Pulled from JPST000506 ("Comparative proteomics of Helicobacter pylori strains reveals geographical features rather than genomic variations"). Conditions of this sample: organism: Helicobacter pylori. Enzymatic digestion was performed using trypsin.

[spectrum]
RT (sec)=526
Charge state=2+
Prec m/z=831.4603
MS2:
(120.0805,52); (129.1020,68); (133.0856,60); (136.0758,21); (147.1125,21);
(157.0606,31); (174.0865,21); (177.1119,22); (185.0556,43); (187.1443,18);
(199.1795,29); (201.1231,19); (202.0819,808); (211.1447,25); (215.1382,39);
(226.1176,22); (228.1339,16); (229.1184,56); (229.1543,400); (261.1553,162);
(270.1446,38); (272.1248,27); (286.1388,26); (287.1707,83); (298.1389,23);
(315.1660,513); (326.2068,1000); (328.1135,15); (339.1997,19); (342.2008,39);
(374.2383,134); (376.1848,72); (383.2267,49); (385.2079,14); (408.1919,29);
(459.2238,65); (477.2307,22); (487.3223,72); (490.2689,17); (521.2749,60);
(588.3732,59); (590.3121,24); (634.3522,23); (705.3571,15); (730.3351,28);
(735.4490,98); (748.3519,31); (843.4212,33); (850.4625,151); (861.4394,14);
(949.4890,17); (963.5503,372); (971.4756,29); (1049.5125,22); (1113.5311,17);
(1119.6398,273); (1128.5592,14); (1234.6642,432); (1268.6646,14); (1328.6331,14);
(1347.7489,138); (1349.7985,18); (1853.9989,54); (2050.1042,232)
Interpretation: SNLLDGVLDFTLLNK 99%
Molecular formula: C75H124N18O24
Theoretical neutral mass: 1660.9036 Da
Backbone bonds with an ion: 11 of 14
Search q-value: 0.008
Residues the ladder does not order: S1-N2, G6-V7, D9-F10
Fragment ions:
| m/z | ion |
|---|---|
| 147.1125 | y1 |
| 261.1553 | y2 |
| 374.2383 | y3 |
| 487.3223 | y4 |
| 588.3732 | y5 |
| 850.4625 | y7 |
| 963.5503 | y8 |
| 1119.6398 | y10 |
| 1234.6642 | y11 |
| 1347.7489 | y12 |
| 202.0819 | b2 |
| 315.1660 | b3 |
| 129.1020 | y1-H2O |
| 185.0556 | b2-NH3 |
| 298.1389 | b3-NH3 |
| 174.0865 | a2 |
| 287.1707 | a3 |
| 187.1443 | int TL-CO |
| 201.1231 | int LD-CO |
| 215.1382 | int TL |
| 228.1339 | int NL |
| 229.1184 | int LD |
| 272.1248 | int DGV |
| 286.1388 | int LDG |
| 342.2008 | int LLD |
| 376.1848 | int LDF |
| 385.2079 | int LDGV |
| 477.2307 | int LDFT |
| 120.0805 | Imm-F |